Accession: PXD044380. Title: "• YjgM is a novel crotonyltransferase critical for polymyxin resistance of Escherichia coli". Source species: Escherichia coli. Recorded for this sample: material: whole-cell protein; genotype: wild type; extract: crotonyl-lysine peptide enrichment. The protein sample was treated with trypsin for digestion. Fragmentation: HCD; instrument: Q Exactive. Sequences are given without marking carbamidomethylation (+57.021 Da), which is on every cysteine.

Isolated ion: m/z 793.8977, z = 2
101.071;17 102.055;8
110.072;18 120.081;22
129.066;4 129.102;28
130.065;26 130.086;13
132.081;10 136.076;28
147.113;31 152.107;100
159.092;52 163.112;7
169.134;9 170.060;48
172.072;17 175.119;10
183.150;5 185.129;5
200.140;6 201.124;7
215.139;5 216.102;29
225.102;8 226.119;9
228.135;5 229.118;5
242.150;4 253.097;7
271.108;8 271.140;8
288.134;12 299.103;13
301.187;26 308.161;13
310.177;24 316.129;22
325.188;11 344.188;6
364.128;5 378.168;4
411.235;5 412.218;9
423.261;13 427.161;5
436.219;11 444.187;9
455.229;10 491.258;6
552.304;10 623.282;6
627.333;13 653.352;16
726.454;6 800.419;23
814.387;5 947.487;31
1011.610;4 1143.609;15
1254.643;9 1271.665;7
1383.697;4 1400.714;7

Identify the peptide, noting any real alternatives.
WEQK(+68.03)FFTELYK [99%]

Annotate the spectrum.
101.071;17[immonium Q] 102.055;8[immonium E]
110.072;18[unknown] 120.081;22[immonium F]
129.066;4[unknown] 129.102;28[y1-H2O]
130.065;26[unknown] 130.086;13[y1-NH3]
132.081;10[unknown] 136.076;28[immonium Y]
147.113;31[y1] 152.107;100[unknown]
159.092;52[immonium W] 163.112;7[unknown]
169.134;9[unknown] 170.060;48[unknown]
172.072;17[unknown] 175.119;10[unknown]
183.150;5[unknown] 185.129;5[unknown]
200.140;6[unknown] 201.124;7[unknown]
215.139;5[unknown] 216.102;29[unknown]
225.102;8[unknown] 226.119;9[unknown]
228.135;5[unknown] 229.118;5[unknown]
242.150;4[unknown] 253.097;7[unknown]
271.108;8[unknown] 271.140;8[unknown]
288.134;12[a2] 299.103;13[unknown]
301.187;26[unknown] 308.161;13[unknown]
310.177;24[y2] 316.129;22[b2]
325.188;11[internal QK(+68.03)] 344.188;6[unknown]
364.128;5[unknown] 378.168;4[internal FTE]
411.235;5[unknown] 412.218;9[unknown]
423.261;13[y3] 427.161;5[b3-NH3]
436.219;11[unknown] 444.187;9[b3]
455.229;10[unknown] 491.258;6[unknown]
552.304;10[y4] 623.282;6[b4-NH3]
627.333;13[y9-H2O²⁺] 653.352;16[y5]
726.454;6[unknown] 800.419;23[y6]
814.387;5[unknown] 947.487;31[y7]
1011.610;4[unknown] 1143.609;15[y8]
1254.643;9[y9-NH3] 1271.665;7[y9]
1383.697;4[unknown] 1400.714;7[y10]

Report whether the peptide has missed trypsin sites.
Zero.

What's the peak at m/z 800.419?
The peak at m/z 800.419 belongs to y6, i.e. the last 6 residues (FTELYK), charge 1+.

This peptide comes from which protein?
Leucine--tRNA ligase (leuS, Q8XBN8), residues 135 to 145.